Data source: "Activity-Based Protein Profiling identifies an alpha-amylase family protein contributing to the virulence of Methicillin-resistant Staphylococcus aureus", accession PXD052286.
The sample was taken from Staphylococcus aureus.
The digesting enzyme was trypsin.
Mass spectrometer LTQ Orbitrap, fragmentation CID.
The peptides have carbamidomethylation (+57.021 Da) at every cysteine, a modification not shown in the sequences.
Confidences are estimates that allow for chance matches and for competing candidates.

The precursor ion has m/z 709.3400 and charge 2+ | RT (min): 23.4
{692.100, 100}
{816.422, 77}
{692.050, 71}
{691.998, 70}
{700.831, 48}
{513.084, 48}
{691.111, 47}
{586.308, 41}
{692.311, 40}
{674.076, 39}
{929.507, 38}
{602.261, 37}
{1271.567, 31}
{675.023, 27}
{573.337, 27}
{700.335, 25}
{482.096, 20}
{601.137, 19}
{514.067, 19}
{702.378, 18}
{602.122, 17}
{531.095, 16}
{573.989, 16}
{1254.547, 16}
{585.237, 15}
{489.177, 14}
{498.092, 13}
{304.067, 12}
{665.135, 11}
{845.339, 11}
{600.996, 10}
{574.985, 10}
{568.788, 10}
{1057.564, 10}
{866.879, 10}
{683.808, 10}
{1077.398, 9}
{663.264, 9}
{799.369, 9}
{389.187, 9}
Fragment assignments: b4 at 489.177, y5 at 573.337, b5-NH3 at 585.237, y10 2+ at 586.308, b5 at 602.261, precursor-H2O 2+ at 700.335, precursor-NH3 2+ at 700.831, y6 at 702.378, y7 at 816.422, b7 at 845.339, y8 at 929.507, y9 at 1057.564, b11-NH3 at 1254.547, b11 at 1271.567
Candidates:
1. DMNQLNENQALK | 99%
Mods: none
Precursor error: -0.9 ppm
Explained intensity: 38%
Bond coverage: 7 of 11
Measured neutral mass: 1416.665 Da